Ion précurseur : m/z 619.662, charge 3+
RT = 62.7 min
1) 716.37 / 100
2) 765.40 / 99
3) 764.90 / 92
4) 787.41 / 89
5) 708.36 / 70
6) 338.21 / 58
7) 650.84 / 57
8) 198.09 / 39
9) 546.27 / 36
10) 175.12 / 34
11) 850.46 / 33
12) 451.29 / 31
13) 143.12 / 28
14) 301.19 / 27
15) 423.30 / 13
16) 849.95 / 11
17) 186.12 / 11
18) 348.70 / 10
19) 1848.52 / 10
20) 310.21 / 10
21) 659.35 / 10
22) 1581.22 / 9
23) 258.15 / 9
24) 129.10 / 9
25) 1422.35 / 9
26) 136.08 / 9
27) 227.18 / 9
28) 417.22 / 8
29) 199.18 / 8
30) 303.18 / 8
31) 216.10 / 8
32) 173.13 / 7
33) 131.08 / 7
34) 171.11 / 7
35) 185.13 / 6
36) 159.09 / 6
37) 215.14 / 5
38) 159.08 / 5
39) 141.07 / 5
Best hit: ASGIIDTLFQDRFFAR
Match confidence: secure, 99%
PTMs: none; Elemental formula: C85H129N23O24; Monoisotopic mass: 1855.9581 Da; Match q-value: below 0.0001; Measured neutral mass: 1855.964 Da; Order not shown by the fragments: A1-S2, T7-D11, F13-A15
Peak assignments:
- a2, 131.08
- b2-H2O, 141.07
- b2, 159.08
- y1, 175.12
- b3-H2O, 198.09
- b3, 216.10
- internal SGI, 258.15
- y5 2+, 348.70
- y10 2+, 650.84
- b12 2+, 659.35
- y11 2+, 708.36
- y12 2+, 764.90
- y12 2+ M+1, 765.40
- y14 2+, 849.95

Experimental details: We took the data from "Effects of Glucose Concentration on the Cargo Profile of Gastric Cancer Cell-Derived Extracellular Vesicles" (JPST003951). Sample species: Mus musculus. The sample: strain: GAN-KP gastric cancer cells; material: extracellular vesicles from conditioned medium. Enzyme: trypsin. Data acquired on Q Exactive.